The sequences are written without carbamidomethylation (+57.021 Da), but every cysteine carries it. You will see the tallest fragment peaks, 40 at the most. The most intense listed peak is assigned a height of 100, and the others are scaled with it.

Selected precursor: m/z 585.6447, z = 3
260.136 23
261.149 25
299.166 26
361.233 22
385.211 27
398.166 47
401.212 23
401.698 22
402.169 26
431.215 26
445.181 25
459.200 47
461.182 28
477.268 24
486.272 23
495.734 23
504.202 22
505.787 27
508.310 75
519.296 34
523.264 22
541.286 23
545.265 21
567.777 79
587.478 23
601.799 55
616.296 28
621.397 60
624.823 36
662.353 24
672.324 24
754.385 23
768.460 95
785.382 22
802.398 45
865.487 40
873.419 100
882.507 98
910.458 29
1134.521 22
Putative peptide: TKVEETGGANFIFITK (prob. 90%)
Theoretical neutral mass: 1753.9251 Da; Mass error: -7.3 ppm
Fragment ions: b9 873.419 | y7 882.507 | y6 768.460 | b11^2 567.777 | y4 508.310 | y5 621.397 | b8 802.398 | y7-NH3 865.487 | y9^2 505.787 | y8^2 477.268 | b14^2 754.385 | b8^2 401.698 | b11 1134.521 | b8-NH3 785.382

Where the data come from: Proteins were digested with trypsin.